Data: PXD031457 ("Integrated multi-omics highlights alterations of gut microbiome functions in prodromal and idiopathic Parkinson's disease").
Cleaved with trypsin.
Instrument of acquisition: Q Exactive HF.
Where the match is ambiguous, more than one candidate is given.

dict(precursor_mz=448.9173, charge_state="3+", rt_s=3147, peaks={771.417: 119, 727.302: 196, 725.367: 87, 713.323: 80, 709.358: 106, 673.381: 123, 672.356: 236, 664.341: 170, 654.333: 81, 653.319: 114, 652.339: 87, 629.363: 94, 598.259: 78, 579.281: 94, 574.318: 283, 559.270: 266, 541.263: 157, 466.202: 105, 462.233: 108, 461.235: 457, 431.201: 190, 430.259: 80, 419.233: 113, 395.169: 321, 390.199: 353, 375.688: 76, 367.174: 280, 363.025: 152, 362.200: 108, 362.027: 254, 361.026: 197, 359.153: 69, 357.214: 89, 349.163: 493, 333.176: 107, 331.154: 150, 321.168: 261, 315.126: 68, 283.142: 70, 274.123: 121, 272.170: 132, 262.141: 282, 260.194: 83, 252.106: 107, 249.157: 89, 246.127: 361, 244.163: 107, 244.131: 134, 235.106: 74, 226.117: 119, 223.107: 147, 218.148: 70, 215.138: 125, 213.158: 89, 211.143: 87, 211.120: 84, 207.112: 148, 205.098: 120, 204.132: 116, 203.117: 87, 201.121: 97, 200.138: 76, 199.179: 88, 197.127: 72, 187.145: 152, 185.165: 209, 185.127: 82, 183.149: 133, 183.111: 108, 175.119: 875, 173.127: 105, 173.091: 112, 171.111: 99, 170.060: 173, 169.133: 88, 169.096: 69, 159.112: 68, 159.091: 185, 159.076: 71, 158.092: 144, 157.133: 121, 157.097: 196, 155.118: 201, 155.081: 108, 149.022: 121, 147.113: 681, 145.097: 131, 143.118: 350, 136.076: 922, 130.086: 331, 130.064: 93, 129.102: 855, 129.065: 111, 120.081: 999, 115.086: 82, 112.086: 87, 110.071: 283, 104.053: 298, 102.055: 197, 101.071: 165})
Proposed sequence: KDDTVIVIAGADK
Conf.: 99%
PTMs: none; Molecular formula: C58H101N15O21
Assigned peaks: [(147.113, "y1"), (262.141, "y2"), (333.176, "y3"), (390.199, "y4"), (461.235, "y5"), (574.318, "y6"), (673.381, "y7"), (244.131, "b2"), (359.153, "b3"), (559.270, "b5"), (672.356, "b6"), (771.417, "b7"), (129.102, "y1-H2O"), (130.086, "y1-NH3"), (226.117, "b2-H2O"), (541.263, "b5-H2O")]